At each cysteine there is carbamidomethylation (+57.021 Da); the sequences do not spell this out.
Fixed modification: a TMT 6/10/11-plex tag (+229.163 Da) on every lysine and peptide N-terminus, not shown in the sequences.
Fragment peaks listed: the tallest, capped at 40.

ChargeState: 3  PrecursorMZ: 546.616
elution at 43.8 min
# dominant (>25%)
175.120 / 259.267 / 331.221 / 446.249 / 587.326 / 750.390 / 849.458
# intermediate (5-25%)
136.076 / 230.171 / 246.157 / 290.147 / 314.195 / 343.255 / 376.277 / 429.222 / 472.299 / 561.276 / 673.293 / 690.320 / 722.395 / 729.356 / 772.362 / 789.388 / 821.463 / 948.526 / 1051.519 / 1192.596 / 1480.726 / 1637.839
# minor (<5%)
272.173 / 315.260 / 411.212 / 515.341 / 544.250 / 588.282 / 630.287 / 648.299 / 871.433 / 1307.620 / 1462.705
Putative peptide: IEDYVVEN(+0.98)DRR
Posterior probability: 99%
Chemical formula: C67[13C]4H113N18[15N]O25 | Monoisotopic mass: 1636.8260 Da | Intensity explained: 82% | From protein: 2,3,4,5-tetrahydropyridine-2,6-dicarboxylate N-acetyltransferase (dapH, O34981) | Location: 68-78 | Species: Bacillus subtilis | Measured neutral mass: 1636.826 Da | Residues the ladder does not order: none
Peak identities:
  136.076 Y immonium
  175.120 y1
  230.171 intact tag
  314.195 y2-17
  315.260 a1
  331.221 y2
  343.255 b1
  429.222 y3-17
  446.249 y3
  472.299 b2
  544.250 y4-17
  561.276 y4
  587.326 b3
  648.299 y10^2
  673.293 y5-17
  690.320 y5
  722.395 a4
  750.390 b4
  772.362 y6-17
  789.388 y6
  821.463 a5
  849.458 b5
  871.433 y7-17
  948.526 b6
  1051.519 y8
  1192.596 b8
  1307.620 b9
  1637.839 parent

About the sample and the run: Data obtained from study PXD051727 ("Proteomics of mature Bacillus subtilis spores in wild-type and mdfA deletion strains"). The material is from Bacillus subtilis PY79. Recorded for this sample: strain: PY79; material: mature spores; extract: high pH reversed-phase peptide fraction; fraction: 1. The proteins had been digested by trypsin. MS instrument: Orbitrap Fusion.